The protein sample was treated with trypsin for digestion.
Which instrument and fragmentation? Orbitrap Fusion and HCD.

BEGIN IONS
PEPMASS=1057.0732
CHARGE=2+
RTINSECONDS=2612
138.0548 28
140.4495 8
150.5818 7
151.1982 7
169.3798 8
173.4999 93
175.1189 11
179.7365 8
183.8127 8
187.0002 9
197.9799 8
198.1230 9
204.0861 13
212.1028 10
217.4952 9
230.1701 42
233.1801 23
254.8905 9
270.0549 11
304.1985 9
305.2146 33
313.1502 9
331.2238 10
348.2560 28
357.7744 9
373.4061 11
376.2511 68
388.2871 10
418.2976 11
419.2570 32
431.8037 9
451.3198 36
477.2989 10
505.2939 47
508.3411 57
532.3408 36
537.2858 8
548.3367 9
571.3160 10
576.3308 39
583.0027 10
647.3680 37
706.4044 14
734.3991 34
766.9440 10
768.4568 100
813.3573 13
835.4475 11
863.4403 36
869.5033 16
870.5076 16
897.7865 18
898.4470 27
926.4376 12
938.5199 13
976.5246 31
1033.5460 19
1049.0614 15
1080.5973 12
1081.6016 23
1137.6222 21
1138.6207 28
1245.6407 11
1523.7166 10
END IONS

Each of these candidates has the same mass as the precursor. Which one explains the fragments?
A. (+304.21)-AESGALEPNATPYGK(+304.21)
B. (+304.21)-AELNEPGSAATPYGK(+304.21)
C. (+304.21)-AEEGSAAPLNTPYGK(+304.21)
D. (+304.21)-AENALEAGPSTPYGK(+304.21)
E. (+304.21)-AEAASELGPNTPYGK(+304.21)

Best fit: E
Ion types: b and y; matched: 7 for A, 6 for B, 6 for C, 6 for D and 14 for E.

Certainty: almost certain, 99%
Assignments: y1+ +K(+304.21) = 451.3198, y2+ +G = 508.3411, y4+ +PY = 768.4568, y5+ +T = 869.5033, y7+ +PN = 1080.5973, y8+ +G = 1137.6222, b1+ +(+304.21)-A = 376.2511, b2+ +E = 505.2939, b3+ +A = 576.3308, b4+ +A = 647.3680, b5+ +S = 734.3991, b6+ +E = 863.4403, b7+ +L = 976.5246, b8+ +G = 1033.5460, a1+ = 348.2560, a2+ = 477.2989, a3+ = 548.3367, a5+ = 706.4044, a6+ = 835.4475, int. PN = 212.1028, int. PNT = 313.1502, whole tag = 305.2146, y5+ 13C = 870.5076, y8+ 13C = 1138.6207